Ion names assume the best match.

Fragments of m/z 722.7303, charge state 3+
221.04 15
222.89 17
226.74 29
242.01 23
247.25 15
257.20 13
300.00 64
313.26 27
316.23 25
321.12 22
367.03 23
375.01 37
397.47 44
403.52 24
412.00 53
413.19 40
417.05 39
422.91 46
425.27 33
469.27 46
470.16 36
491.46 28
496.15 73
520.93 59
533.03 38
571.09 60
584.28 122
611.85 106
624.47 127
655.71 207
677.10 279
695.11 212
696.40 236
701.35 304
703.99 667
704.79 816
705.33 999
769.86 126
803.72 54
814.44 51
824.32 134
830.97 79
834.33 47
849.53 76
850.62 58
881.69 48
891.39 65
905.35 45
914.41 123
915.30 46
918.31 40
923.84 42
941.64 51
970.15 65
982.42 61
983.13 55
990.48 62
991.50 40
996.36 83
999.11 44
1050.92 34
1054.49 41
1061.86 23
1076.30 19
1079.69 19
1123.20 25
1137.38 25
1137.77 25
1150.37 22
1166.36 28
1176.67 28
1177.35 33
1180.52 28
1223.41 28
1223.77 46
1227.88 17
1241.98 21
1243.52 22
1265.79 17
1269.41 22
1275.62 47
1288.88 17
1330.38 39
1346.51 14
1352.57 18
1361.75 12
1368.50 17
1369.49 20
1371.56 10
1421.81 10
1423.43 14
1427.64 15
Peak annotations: 321.12: b4-H2O, 469.27: y3, 584.28: y4, 677.10: b14++, 814.44: y6, 891.39: b10, 914.41: y16++, 990.48: b11, 996.36: b19++, 1137.77: b12, 1275.62: y10
Best candidate: LAPGGGLLLVVFTNVMDFFR, 90%
Formula: C103H160N24O25S
Precursor mass error: -0.8 ppm
Bond coverage: 8 of 19
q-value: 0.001
Source protein: Mitochondrial 2-oxodicarboxylate carrier 1 (ODC1, Q03028)
Location: 283-302
Protein's organism: Saccharomyces cerevisiae
Neutral mass: 2165.169 Da
Residues whose order the peaks leave open: L1-G4, G5-V10, T13-N14, V15-M16

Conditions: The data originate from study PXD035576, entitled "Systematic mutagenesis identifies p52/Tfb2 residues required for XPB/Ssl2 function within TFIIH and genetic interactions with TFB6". Species: Saccharomyces cerevisiae. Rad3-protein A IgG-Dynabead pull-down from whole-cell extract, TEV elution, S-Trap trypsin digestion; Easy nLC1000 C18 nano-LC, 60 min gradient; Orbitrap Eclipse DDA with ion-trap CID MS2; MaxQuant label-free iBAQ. Sample conditions: material: Rad3-protein A immunoprecipitate (TFIIH) from whole-cell extract; medium: CSM minus leucine; extract: IgG pull-down, TEV elution, trypsin digest. The digesting enzyme was trypsin. The peptides were measured on Orbitrap Eclipse. MS2 resolution: low (0.5 m/z tolerance).